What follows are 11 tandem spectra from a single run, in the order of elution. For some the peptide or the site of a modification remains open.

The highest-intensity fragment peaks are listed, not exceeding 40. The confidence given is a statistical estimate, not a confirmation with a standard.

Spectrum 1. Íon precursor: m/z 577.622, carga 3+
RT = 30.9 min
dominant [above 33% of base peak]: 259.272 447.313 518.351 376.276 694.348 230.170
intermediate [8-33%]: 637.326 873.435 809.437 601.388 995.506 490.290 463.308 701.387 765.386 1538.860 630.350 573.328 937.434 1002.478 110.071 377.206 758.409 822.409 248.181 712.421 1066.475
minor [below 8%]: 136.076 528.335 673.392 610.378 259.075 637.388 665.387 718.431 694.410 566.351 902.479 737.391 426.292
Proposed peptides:
* [TMT6plex]-M[Dioxidation]LMGAGDEM[Oxidation]AAK[TMT6plex], 0.70
* [TMT6plex]-MLM[Dioxidation]GAGDEM[Oxidation]AAK[TMT6plex], 0.20
Same sequence; the site is what is uncertain.
Source protein: Acetyl-coenzyme A synthetase (acsA, P39062) | Residues: 309-320
Marked peaks (best match): whole tag 230.170, y1+ 376.276, y2+ 447.313, y3+ 518.351, y4-CH4SO+ 601.388, b3+ 637.326, y4+ 665.387, b4+ 694.348, a5+ 737.391, b5+ 765.386, b6+ 822.409, y7-CH4SO+ 902.479, b7+ 937.434, b8+ 1066.475

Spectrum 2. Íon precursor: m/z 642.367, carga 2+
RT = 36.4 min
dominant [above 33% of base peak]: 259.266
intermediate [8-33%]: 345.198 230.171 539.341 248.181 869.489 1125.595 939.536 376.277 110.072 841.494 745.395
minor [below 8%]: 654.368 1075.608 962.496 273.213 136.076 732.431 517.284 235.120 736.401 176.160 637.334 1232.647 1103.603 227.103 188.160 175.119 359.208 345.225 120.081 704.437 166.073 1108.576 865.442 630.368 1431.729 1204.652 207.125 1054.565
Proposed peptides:
* [TMT6plex]-N[Deamidated]TAIN[Deamidated]YK[TMT6plex], 0.99
Source protein: Large ribosomal subunit assembly factor BipA (bipA, O07631) | Residues: 62-68
Marked peaks: imm Y 136.076, whole tag 230.171, b1+ 345.198, y1+ 376.277, b3+ 517.284, y2+ 539.341, b4+ 630.368, y3+ 654.368, b5+ 745.395, y6+ 939.536

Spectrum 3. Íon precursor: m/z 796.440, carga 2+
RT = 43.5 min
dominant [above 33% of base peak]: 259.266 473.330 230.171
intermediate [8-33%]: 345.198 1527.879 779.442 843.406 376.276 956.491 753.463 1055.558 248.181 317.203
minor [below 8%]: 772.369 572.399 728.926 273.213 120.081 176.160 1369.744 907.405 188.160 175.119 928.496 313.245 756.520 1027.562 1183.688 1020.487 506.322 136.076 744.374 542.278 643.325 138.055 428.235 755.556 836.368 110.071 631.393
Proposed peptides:
* [TMT6plex]-N[Deamidated]M[Oxidation]NTEAIVPK[TMT6plex], 0.98
Source protein: L-asparaginase 1 (ansA, P26900) | Residues: 292-301
Marked peaks: whole tag 230.171, a1+ 317.203, b1+ 345.198, y1+ 376.276, b2-CH4SO+ 428.235, y2+ 473.330, b3-CH4SO+ 542.278, y3+ 572.399, b4-CH4SO+ 643.325, y5+ 756.520, b5-CH4SO+ 772.369, b5+ 836.368, b6-CH4SO+ 843.406, b6+ 907.405, b7-CH4SO+ 956.491, b7+ 1020.487, b8-CH4SO+ 1055.558, y9-CH4SO+ 1183.688

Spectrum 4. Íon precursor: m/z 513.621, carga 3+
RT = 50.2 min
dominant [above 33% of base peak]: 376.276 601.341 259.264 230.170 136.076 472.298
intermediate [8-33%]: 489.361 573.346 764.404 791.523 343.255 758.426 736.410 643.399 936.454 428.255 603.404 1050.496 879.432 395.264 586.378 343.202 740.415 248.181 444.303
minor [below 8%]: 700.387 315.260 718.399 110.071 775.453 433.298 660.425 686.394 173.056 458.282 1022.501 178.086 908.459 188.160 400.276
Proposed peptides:
* [TMT6plex]-LEEYN[Deamidated]GNLK[TMT6plex], 0.99
Source protein: ATP-dependent protease subunit ClpQ (clpQ, P39070) | Residues: 71-79
Marked peaks: imm Y 136.076, int N[Deamidated]G 173.056, whole tag 230.170, a1+ 315.260, b1+ 343.255, y1+ 376.276, a2+ 444.303, b2+ 472.298, y2+ 489.361, a3+ 573.346, y3-NH3+ 586.378, b3+ 601.341, y3+ 603.404, y4-NH3+ 643.399, y4+ 660.425, a4+ 736.410, y5-NH3+ 758.426, b4+ 764.404, y5+ 775.453, b5+ 879.432, a6+ 908.459, b6+ 936.454, a7+ 1022.501, b7+ 1050.496

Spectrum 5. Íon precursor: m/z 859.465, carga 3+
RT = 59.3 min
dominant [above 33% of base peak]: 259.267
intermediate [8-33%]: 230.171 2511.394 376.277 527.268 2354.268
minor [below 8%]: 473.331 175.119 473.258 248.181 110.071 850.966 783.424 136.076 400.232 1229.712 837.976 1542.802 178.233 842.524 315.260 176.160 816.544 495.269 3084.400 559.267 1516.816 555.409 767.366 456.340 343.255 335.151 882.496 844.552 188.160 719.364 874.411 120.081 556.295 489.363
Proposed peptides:
* [TMT6plex]-QDM[Oxidation]VQVVSVDELTK[TMT6plex]EPQR selected as M+1, 0.80
Marked peaks: y1+ 175.119, whole tag 230.171, y3+ 400.232, b2+ 473.258, b3-CH4SO+ 556.295, b4+ 719.364, b5-CH4SO+ 783.424, b6-CH4SO+ 882.496, y8+ 1229.712

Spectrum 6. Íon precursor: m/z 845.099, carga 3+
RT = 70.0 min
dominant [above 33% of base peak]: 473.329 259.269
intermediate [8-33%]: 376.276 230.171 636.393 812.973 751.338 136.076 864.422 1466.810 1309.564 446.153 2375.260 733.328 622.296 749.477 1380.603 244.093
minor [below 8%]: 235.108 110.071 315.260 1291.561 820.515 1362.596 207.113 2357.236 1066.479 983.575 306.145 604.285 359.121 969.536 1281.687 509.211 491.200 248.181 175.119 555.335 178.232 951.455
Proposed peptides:
* EQHNLEISDQDAVAYALYPK[TMT6plex], 0.99
Source protein: Pyruvate carboxylase (pyc, Q9KWU4) | Residues: 964-983
Marked peaks: imm H 110.071, imm Y 136.076, int AY-CO 207.113, whole tag 230.171, int AY 235.108, int DQ 244.093, int AYA 306.145, int DQD 359.121, y1+ 376.276, int SDQD 446.153, y2+ 473.329, b4-H2O+ 491.200, b4+ 509.211, b5-H2O+ 604.285, b5+ 622.296, y3+ 636.393, b6-H2O+ 733.328, y4+ 749.477, b6+ 751.338, y5+ 820.515, b7+ 864.422, b8+ 951.455, y6+ 983.575, b9+ 1066.479, b11-H2O+ 1291.561, b11+ 1309.564, b12-H2O+ 1362.596, b12+ 1380.603

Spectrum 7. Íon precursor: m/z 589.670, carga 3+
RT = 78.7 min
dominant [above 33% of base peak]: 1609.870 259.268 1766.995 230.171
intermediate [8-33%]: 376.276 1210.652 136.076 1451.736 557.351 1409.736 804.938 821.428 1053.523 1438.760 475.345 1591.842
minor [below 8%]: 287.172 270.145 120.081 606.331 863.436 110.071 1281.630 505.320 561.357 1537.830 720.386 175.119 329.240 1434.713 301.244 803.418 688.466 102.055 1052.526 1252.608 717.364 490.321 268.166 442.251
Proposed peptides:
* [TMT6plex]-VLDVIVNEEEK[TMT6plex] with a sodium ion in place of a proton (+21.982 Da); the site is not settled, 0.25
Marked peaks: imm E 102.055, whole tag 230.171, a1+ 301.244, b1+ 329.240, y1+ 376.276, y2+ 505.320, b3+ 557.351, y8+ 1210.652, y10+ 1438.760, parent+ 1766.995

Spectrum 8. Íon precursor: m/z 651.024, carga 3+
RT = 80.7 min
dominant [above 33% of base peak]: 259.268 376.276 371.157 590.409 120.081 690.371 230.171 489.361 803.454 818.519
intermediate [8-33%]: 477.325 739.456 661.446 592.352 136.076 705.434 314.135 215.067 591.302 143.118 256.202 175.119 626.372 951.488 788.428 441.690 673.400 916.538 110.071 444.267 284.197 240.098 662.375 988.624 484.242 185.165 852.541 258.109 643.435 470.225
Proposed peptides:
* EASSLVLVDDNFATIK[TMT6plex], 0.90
Source protein: Calcium-transporting ATPase (yloB, O34431) | Residues: 660-675
Marked peaks: imm F 120.081, whole tag 230.171, y1+ 376.276, b5-H2O+ 470.225, y2+ 489.361, y3+ 590.409, y4-H2O+ 643.435, y4+ 661.446

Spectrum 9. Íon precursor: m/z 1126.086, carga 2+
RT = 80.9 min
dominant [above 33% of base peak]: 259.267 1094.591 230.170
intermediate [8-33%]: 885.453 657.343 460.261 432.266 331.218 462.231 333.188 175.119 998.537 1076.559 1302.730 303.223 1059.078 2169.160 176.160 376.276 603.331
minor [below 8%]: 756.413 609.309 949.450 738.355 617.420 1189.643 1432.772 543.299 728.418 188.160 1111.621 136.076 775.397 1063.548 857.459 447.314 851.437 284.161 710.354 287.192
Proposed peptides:
* [TMT6plex]-TEM[Oxidation]NVELISTIAIEEGTR, 0.99
Source protein: Elongation factor Tu (tuf, P33166) | Residues: 359-376
Marked peaks: y1+ 175.119, whole tag 230.170, a1+ 303.223, b1+ 331.218, y3+ 333.188, a2+ 432.266, b2+ 460.261, y4+ 462.231, b3-CH4SO+ 543.299, b4-CH4SO+ 657.343, b5-CH4SO+ 756.413, y7+ 775.397, b6-CH4SO+ 885.453, b6+ 949.450, b7-CH4SO+ 998.537, y10+ 1076.559, b8-CH4SO+ 1111.621, y11+ 1189.643, y12+ 1302.730

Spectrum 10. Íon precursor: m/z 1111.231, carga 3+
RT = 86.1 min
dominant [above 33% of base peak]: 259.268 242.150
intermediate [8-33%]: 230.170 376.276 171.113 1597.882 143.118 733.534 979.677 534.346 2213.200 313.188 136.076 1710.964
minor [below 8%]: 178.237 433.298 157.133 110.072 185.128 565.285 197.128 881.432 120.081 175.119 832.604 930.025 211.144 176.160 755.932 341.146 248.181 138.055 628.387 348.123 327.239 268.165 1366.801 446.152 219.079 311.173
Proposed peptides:
* GIAIASGNDASVAM[Oxidation]AEFISGSEEEFVK[TMT6plex]K[TMT6plex], 0.90
Source protein: D-alanyl-D-alanine carboxypeptidase DacF (dacF, P38422) | Residues: 119-146
Marked peaks: imm F 120.081, a2+ 143.118, int IA-CO 157.133, b2+ 171.113, int IA 185.128, int AM[Oxidation] 219.079, whole tag 230.170, b3+ 242.150, int M[Oxidation]AE 348.123, y1+ 376.276, y2+ 733.534, y9++ 755.932, y3+ 832.604, y4+ 979.677, y7+ 1366.801, y10+ 1597.882, y11+ 1710.964

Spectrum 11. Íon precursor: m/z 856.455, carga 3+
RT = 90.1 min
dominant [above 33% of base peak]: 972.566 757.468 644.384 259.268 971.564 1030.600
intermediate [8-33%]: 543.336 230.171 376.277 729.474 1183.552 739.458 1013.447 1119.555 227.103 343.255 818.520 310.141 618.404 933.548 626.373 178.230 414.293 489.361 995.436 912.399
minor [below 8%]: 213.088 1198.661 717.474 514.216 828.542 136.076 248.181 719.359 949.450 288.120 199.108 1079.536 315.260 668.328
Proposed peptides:
* [TMT6plex]-M[Oxidation]YQDETLGIELPNTVELK[TMT6plex], 0.90
Source protein: Elongation factor P (efp, P49778) | Residues: 115-132
Marked peaks: imm Y 136.076, whole tag 230.171, y1+ 376.277, y2+ 489.361, y3+ 618.404, b3+ 668.328, y4+ 717.474, b4-CH4SO+ 719.359, y5+ 818.520, b5+ 912.399, b6-CH4SO+ 949.450, b6-H2O+ 995.436, b6+ 1013.447, b8-CH4SO+ 1119.555, b8+ 1183.552

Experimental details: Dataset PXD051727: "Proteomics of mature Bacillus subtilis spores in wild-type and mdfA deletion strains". The sample analysed here came from Bacillus subtilis PY79. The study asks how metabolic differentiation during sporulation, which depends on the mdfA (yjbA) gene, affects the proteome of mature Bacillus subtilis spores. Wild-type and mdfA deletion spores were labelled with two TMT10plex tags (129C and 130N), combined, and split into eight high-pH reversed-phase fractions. Sample conditions: strain: PY79; material: mature spores; extract: high pH reversed-phase peptide fraction; fraction: 2. The digest was prepared with trypsin. MS used: Orbitrap Fusion.